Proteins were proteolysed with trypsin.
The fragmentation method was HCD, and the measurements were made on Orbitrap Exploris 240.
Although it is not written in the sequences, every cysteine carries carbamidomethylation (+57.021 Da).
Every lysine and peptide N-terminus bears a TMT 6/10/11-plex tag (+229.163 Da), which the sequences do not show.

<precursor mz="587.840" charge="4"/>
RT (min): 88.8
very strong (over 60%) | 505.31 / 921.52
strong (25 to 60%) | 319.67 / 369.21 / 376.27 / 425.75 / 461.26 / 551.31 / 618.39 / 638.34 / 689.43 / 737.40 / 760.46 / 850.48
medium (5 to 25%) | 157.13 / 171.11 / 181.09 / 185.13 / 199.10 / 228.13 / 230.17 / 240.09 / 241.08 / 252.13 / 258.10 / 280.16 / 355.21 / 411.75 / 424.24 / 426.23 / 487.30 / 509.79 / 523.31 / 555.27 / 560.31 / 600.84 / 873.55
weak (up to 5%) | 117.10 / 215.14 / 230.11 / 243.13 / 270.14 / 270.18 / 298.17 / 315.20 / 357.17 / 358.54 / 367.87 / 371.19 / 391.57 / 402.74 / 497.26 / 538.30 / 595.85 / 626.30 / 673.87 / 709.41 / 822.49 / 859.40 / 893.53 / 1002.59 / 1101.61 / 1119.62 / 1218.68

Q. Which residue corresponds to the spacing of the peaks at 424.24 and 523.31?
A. The spacing comes out at 99.07. That corresponds to valine (V), residue mass 99.07.

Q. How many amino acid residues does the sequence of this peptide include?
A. Peptide length = 18 residues.

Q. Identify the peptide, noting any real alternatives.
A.
* GHVDVLAPTVQELAALEK, probability 0.99

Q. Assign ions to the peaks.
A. 921.52 [b7], 505.31 [y2], 461.26 [b7++], 369.21 [b5++], 319.67 [b4++], 850.48 [b6], 689.43 [y4], 618.39 [y3], 376.27 [y1], 425.75 [b6++], 551.31 [b9-H2O++], 638.34 [b4], 760.46 [y5], 737.40 [b5], 181.09 [internal PT-H2O], 560.31 [b9++], 258.10 [internal QE], 230.17 [cleaved tag], 199.10 [internal PT], 424.24 [b2], 426.23 [internal PTVQ], 555.27 [internal PTVQE], 280.16 [internal PTV-H2O], 171.11 [internal PT-CO], 600.84 [b10-H2O++], 228.13 [internal VQ], 487.30 [y2-H2O], 157.13 [internal LA-CO], 252.13 [internal APT-H2O], 185.13 [internal LA], 873.55 [y6], 509.79 [b8++], 240.09 [internal QE-H2O], 523.31 [b3], 215.14 [internal EL-CO], 822.49 [a6], 673.87 [b11++], 298.17 [internal PTV], 270.14 [internal APT], 1002.59 [y7], 243.13 [internal EL], 230.11 [internal QE-CO], 893.53 [a7], 1101.61 [b9-H2O], 1119.62 [b9], 1218.68 [b10], 357.17 [internal VQE], 709.41 [a5], 371.19 [internal QEL]

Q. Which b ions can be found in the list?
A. b2, b3, b4, b5, b6, b7, b8, b9, b10 and b11.

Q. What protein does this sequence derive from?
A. ATP-dependent RNA helicase DDX1 (Ddx1, Q91VR5), residues 703 to 720.

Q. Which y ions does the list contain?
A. y1, y2, y3, y4, y5, y6 and y7.